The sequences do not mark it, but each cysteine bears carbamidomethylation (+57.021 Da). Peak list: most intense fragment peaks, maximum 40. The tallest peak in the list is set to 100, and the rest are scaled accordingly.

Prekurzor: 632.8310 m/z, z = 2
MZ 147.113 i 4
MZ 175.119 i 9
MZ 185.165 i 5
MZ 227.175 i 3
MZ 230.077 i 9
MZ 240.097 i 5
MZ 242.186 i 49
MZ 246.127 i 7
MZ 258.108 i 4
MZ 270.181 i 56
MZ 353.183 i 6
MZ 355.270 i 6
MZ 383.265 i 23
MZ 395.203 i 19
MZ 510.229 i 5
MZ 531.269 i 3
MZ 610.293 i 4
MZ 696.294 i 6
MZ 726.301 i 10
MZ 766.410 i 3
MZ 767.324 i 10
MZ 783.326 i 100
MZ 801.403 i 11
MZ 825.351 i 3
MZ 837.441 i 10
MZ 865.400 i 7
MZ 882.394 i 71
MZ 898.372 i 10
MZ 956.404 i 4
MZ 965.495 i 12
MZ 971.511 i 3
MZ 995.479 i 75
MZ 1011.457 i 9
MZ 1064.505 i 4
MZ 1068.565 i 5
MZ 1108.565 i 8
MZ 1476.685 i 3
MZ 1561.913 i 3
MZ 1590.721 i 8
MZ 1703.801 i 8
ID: K(+27.99)LLVGSEDYGR
Estimated confidence: strong, 90%
Modified residues: formylation on K1
Molecular formula: C55H89N15O19
Mass error: +1.2 ppm
Matched intensity: 73%
Protein match: Spectrin alpha chain, non-erythrocytic 1 (SPTAN1, Q13813)
Protein's organism: Homo sapiens
Precursor neutral mass: 1263.647 Da
Fragment matches: 175.119 y1, 227.175 internal LL, 242.186 a2, 270.181 b2, 355.270 a3, 383.265 b3, 395.203 y3, 510.229 y4, 726.301 y6, 783.326 y7, 882.394 y8, 995.479 y9, 1108.565 y10

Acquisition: The sample was prepared from Homo sapiens. Conditions of this sample: material: kidney glomeruli (laser-microdissected, FFPE biopsy); clinical group: membranous nephropathy. Digestion was done with trypsin. Tandem mass spectra were obtained on Q Exactive.